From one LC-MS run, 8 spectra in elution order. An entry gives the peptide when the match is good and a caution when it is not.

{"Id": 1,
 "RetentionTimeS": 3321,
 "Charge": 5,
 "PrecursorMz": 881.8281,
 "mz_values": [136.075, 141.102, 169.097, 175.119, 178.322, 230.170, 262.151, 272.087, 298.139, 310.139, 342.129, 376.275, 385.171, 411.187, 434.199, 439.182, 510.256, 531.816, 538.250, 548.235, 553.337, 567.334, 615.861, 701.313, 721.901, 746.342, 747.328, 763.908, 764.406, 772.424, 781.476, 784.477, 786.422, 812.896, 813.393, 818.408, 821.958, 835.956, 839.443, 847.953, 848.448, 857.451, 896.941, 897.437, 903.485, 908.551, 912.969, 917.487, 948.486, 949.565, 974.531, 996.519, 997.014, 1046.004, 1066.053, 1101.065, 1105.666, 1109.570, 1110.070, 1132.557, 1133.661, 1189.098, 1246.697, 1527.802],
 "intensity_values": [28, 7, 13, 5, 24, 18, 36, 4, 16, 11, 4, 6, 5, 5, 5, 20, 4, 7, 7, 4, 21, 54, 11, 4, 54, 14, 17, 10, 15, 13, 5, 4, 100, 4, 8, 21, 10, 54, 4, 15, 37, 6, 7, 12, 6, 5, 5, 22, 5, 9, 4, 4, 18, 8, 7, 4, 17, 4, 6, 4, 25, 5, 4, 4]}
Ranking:
- [TMT6plex]-GPARPSLPGAPPDEVYLS[Phospho]DSPAEPAPVK[TMT6plex]TGS[Phospho]PSQGDSR (prob. 40%)
- [TMT6plex]-GPARPSLPGAPPDEVYLSDS[Phospho]PAEPAPVK[TMT6plex]TGS[Phospho]PSQGDSR (prob. 40%)
Labelled peaks for the first candidate: Imm-Y (136.08) | internal PA-28 (141.10) | internal PA (169.10) | y1 (175.12) | intact tag (230.17) | y2 (262.15) | internal PAE (298.14) | internal PPD (310.14) | internal PDE (342.13) | internal SPAE (385.17) | y4 (434.20) | internal PPDE (439.18) | b9^2+ (531.82) | internal PPDEV (538.25) | b10^2+ (567.33) | b11^2+ (615.86) | internal PPDEVY (701.31) | b13^2+ (721.90) | y7 (746.34) | y13-98^2+ (763.91) | y13-98^2+ isotope (764.41) | b14^2+ (786.42) | y13^2+ (812.90) | y13^2+ isotope (813.39) | b15^2+ (835.96) | y15-98^2+ (847.95) | y15^2+ (896.94) | y15^2+ isotope (897.44) | b7 (908.55) | b16^2+ (917.49) | y18-98^2+ (996.52) | b19-98^2+ (1066.05) | a10 (1105.67) | b20-98^2+ (1109.57) | b20-98^2+ isotope (1110.07) | b10 (1133.66)

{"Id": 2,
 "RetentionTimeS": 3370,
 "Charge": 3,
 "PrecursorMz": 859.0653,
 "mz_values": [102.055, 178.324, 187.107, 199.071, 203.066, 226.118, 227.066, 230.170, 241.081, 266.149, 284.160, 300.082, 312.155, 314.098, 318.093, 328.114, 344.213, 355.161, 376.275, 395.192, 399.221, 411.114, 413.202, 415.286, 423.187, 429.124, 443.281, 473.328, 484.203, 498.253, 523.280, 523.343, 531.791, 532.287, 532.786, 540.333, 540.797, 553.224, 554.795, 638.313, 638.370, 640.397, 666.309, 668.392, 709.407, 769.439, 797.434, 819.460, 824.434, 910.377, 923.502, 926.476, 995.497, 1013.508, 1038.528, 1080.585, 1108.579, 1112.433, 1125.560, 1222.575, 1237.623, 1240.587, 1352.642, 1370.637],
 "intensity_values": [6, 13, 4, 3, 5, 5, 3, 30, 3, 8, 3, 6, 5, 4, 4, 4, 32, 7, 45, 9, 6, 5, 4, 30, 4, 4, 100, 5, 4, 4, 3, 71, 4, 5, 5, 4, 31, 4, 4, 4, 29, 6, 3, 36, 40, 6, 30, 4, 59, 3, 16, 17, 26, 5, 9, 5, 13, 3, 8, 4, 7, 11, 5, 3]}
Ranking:
- [TMT6plex]-NVPQEES[Phospho]LEDSDVDADFK[TMT6plex] (prob. 99%)
Labelled peaks: Imm-E (102.06) | internal DS (203.07) | internal PQ (226.12) | intact tag (230.17) | internal DSD-18 (300.08) | internal DSD (318.09) | b1 (344.21) | internal PQE (355.16) | y1 (376.28) | a2 (415.29) | b2 (443.28) | internal PQEE (484.20) | y2 (523.34) | b3 (540.33) | y3 (638.37) | a4 (640.40) | b4 (668.39) | y4 (709.41) | a5 (769.44) | b5 (797.43) | y5 (824.43) | y6 (923.50) | b6 (926.48) | b7-98 (995.50) | y7 (1038.53) | b8-98 (1108.58) | y8 (1125.56) | y9-18 (1222.58) | b9-98 (1237.62) | y9 (1240.59) | b10-98 (1352.64)

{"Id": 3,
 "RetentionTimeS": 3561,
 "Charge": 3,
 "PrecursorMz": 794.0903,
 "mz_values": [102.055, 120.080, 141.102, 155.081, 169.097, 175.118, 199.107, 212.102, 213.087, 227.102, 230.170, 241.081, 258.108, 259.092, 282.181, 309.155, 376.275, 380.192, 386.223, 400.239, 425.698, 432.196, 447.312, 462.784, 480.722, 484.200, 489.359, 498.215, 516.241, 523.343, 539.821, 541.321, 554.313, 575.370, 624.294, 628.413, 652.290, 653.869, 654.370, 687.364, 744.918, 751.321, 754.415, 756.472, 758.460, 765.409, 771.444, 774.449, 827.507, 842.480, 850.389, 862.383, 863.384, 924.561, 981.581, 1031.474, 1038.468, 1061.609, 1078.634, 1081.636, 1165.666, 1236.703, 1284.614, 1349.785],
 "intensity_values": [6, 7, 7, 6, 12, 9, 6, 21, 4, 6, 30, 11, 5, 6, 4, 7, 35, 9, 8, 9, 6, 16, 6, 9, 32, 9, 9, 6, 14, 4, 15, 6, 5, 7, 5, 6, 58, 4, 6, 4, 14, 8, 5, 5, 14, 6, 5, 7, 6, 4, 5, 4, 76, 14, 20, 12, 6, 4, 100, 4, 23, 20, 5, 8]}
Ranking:
- [TMT6plex]-SS[Phospho]PAPNPALASPGPAQLQLVR (prob. 85%)
- [TMT6plex]-S[Phospho]SPAPNPALASPGPAQLQLVR (prob. 15%)
Labelled peaks for the first candidate: internal PA-28 (141.10) | internal PG (155.08) | internal PA (169.10) | y1 (175.12) | internal PN (212.10) | intact tag (230.17) | internal PAL (282.18) | internal PNP (309.16) | internal PAPN (380.19) | b2-98 (386.22) | y8^2+ (462.78) | b2 (484.20) | y10^2+ (539.82) | b4-98 (554.31) | a4 (624.29) | y5 (628.41) | b4 (652.29) | y6 (756.47) | b6-98 (765.41) | y7 (827.51) | b6 (863.38) | y8 (924.56) | y9 (981.58) | b8 (1031.47) | y10-17 (1061.61) | y10 (1078.63) | y11 (1165.67) | y12 (1236.70) | b11-18 (1284.61) | y13 (1349.79)

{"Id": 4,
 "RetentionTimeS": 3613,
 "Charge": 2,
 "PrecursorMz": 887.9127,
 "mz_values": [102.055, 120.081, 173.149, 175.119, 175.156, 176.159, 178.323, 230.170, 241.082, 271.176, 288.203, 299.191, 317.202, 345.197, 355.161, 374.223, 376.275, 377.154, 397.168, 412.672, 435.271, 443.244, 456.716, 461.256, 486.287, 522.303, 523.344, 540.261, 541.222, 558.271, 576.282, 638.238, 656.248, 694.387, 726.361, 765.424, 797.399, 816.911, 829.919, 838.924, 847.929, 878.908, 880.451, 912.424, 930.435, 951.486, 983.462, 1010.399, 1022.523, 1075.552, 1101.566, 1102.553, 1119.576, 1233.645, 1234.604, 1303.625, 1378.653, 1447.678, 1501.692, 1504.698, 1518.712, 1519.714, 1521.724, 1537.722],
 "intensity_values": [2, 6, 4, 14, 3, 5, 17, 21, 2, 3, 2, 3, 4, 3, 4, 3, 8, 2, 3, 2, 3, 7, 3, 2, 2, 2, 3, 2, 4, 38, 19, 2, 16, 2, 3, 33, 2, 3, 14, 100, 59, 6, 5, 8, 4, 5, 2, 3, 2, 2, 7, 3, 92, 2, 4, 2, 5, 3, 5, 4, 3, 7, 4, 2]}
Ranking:
- [TMT6plex]-SGS[Phospho]DPAADAATSFLR (prob. 70%)
- [TMT6plex]-S[Phospho]GSDPAADAATSFLR (prob. 30%)
Labelled peaks for the first candidate: Imm-F (120.08) | y1 (175.12) | intact tag (230.17) | y2-17 (271.18) | y2 (288.20) | b1 (317.20) | internal DPAA (355.16) | b2 (374.22) | y3 (435.27) | b3-98 (443.24) | y4 (522.30) | b3 (541.22) | b4-98 (558.27) | b4-18 (638.24) | b4 (656.25) | y6 (694.39) | b6-98 (726.36) | y7 (765.42) | b7-98 (797.40) | precursor-98^2+ (838.92) | precursor-18^2+ (878.91) | y8 (880.45) | b8-98 (912.42) | y9 (951.49) | b9-98 (983.46) | b8 (1010.40) | y10 (1022.52) | y11-18 (1101.57) | y11-17 (1102.55) | y11 (1119.58) | y12 (1234.60) | y13-98 (1303.63)

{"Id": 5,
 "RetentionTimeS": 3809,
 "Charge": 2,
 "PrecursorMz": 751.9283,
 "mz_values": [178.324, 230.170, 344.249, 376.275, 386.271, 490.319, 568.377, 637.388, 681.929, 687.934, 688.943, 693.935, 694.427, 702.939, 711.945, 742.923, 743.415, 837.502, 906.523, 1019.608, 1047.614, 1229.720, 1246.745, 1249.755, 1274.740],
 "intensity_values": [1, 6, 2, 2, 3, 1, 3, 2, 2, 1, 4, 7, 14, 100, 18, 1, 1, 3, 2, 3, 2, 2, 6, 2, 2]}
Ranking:
- [TMT6plex]-RLS[Phospho]SLFNK[TMT6plex] (prob. 95%)
Labelled peaks: intact tag (230.17) | y1 (376.28) | b1 (386.27) | y2 (490.32) | b3-98 (568.38) | y3 (637.39) | precursor-98^2+ (702.94) | precursor-18^2+ (742.92) | precursor-17^2+ (743.42) | y5 (837.50) | y6-98 (906.52) | y7-98 (1019.61)

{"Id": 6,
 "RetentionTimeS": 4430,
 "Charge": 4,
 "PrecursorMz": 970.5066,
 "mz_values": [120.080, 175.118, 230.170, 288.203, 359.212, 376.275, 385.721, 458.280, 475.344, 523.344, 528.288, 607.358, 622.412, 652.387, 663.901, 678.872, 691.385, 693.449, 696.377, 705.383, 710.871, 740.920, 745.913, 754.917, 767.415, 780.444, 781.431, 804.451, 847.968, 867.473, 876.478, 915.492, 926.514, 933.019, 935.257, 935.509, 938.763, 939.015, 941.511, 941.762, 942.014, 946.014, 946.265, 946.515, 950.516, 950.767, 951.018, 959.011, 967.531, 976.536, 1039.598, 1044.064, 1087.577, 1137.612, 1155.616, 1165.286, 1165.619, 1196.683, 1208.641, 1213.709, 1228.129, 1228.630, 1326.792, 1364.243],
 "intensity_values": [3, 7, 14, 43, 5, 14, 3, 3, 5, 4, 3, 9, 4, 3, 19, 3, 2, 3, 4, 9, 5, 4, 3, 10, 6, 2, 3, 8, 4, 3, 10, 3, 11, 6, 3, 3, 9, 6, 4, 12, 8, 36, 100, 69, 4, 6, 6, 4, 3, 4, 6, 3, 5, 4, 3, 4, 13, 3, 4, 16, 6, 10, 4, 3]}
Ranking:
- [TMT6plex]-EVS[Phospho]SRPSTPGLSVVSGISATSEDIPNK[TMT6plex]IEDLR (prob. 55%)
- [TMT6plex]-EVSS[Phospho]RPSTPGLSVVSGISATSEDIPNK[TMT6plex]IEDLR (prob. 30%)
- [TMT6plex]-EVSSRPST[Phospho]PGLSVVSGISATSEDIPNK[TMT6plex]IEDLR (prob. 10%)
Labelled peaks for the first candidate: y1 (175.12) | intact tag (230.17) | y2 (288.20) | b1 (359.21) | b5-98^2+ (385.72) | b2 (458.28) | b8-98^2+ (528.29) | y8^2+ (607.36) | y9^2+ (663.90) | y17^3+ (696.38) | b12-98^2+ (705.38) | b13-98^2+ (754.92) | b14-98^2+ (804.45) | b15-98^2+ (847.97) | b16-98^2+ (876.48) | y14^2+ (915.49) | internal PNK[TMT6plex]IED (926.51) | b17-98^2+ (933.02) | precursor-98^4+ (946.01) | precursor-98^4+ isotope (946.27) | precursor-98^4+ 2nd isotope (946.52) | y15^2+ (959.01) | b18-98^2+ (976.54) | y17^2+ (1044.06) | y18^2+ (1087.58) | y8-17 (1196.68) | y8 (1213.71) | b23-98^2+ (1228.13) | b23-98^2+ isotope (1228.63) | y9 (1326.79)

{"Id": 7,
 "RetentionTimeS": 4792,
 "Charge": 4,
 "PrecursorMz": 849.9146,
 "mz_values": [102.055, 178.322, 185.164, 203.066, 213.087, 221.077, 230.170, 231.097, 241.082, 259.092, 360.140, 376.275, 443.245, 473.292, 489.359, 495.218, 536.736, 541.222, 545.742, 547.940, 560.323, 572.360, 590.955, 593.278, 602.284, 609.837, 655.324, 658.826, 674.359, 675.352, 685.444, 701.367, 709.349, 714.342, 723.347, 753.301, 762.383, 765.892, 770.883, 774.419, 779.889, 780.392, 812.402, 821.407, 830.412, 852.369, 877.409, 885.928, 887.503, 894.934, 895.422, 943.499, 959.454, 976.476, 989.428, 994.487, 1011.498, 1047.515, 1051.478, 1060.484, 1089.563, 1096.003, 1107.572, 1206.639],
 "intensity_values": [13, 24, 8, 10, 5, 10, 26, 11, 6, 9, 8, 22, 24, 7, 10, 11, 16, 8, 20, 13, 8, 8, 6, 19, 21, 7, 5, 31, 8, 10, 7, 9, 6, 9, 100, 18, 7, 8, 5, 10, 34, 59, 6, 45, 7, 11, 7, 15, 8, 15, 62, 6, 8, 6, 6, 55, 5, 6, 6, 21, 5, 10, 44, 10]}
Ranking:
- [TMT6plex]-GSS[Phospho]PDVHTLLEITEESDAVLVDK[TMT6plex]SDSD (prob. 80%)
- [TMT6plex]-GS[Phospho]SPDVHTLLEITEESDAVLVDK[TMT6plex]SDSD (prob. 15%)
Labelled peaks for the first candidate: Imm-E (102.06) | y2-18 (203.07) | internal PD (213.09) | y2 (221.08) | intact tag (230.17) | internal TE (231.10) | internal EE-18 (241.08) | internal EE (259.09) | internal TEE (360.14) | b3-98 (443.25) | internal DK[TMT6plex] (473.29) | b7^2+ (495.22) | b8-18^2+ (536.74) | b3 (541.22) | b8^2+ (545.74) | internal DK[TMT6plex]S (560.32) | internal VDK[TMT6plex] (572.36) | b9-18^2+ (593.28) | b9^2+ (602.28) | b10-98^2+ (609.84) | b5-98 (655.32) | b10^2+ (658.83) | b11-98^2+ (674.36) | internal DK[TMT6plex]SD (675.35) | internal LVDK[TMT6plex] (685.44) | b11-18^2+ (714.34) | b11^2+ (723.35) | b5 (753.30) | y5-18 (762.38) | b12-18^2+ (770.88) | b12^2+ (779.89) | y5 (780.39) | b13-18^2+ (821.41) | b13^2+ (830.41) | b6 (852.37) | y6-18 (877.41) | b14-18^2+ (885.93) | b14^2+ (894.93) | y6 (895.42) | b15^2+ (959.45) | y16^2+ (976.48) | b7 (989.43) | y7 (994.49) | b17-98^2+ (1011.50) | b17-18^2+ (1051.48) | b17^2+ (1060.48) | y8-18 (1089.56) | b18^2+ (1096.00) | y8 (1107.57) | y9 (1206.64)

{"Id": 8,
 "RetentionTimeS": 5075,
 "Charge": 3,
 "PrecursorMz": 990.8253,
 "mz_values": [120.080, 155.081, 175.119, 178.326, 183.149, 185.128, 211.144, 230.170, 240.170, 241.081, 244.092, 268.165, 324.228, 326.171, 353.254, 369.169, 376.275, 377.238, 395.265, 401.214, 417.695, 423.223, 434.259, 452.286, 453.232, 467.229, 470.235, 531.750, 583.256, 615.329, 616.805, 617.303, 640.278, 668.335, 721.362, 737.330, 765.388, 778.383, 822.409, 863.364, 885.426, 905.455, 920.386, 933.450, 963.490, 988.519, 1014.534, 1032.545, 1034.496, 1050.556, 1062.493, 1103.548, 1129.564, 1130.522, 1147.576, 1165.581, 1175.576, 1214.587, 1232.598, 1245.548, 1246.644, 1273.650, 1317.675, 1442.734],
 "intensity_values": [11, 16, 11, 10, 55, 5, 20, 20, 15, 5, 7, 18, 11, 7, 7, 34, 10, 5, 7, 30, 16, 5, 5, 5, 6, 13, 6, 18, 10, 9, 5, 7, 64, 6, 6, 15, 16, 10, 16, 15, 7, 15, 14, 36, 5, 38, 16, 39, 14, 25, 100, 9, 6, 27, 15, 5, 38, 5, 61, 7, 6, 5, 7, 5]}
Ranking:
- [TMT6plex]-FGC[Methylthio]GPPVEIGPILAVDPLGPPTS[Phospho]PER (prob. 98%)
Labelled peaks: Imm-F (120.08) | internal GP (155.08) | y1 (175.12) | internal PI-28 (183.15) | internal LA (185.13) | internal PI (211.14) | intact tag (230.17) | internal IGP (268.17) | internal PIL (324.23) | internal PVE (326.17) | b1 (377.24) | internal PILA (395.27) | y3 (401.21) | internal PPVE (423.22) | b2 (434.26) | y4-98 (470.24) | b3 (583.26) | b4 (640.28) | y6-98 (668.34) | b5 (737.33) | y7-98 (765.39) | y8-98 (822.41) | y7 (863.36) | a7 (905.46) | y8 (920.39) | b7 (933.45) | y10-98 (1032.55) | a8 (1034.50) | b8 (1062.49) | y10 (1130.52) | y11-98 (1147.58) | b9 (1175.58) | b10-18 (1214.59) | b10 (1232.60) | y11 (1245.55) | y12-98 (1246.64) | y13-98 (1317.68) | b12 (1442.73)

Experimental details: This sample is of Mus musculus origin. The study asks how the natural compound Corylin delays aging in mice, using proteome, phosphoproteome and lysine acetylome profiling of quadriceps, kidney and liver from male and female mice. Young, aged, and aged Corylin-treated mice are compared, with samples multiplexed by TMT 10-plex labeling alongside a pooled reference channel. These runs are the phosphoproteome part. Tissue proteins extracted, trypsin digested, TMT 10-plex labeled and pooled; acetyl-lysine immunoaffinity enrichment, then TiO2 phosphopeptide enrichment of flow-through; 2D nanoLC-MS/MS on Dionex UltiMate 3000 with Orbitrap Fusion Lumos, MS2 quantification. Sample conditions: strain: C57BL/6J; material: quadriceps muscle; extract: TiO2 phosphopeptide enrichment (acetyl-lysine flow-through); sex: female; mixed groups: young, aged, aged + Corylin, pooled reference. Peptides were generated by digestion with trypsin. Recorded on Orbitrap Fusion Lumos.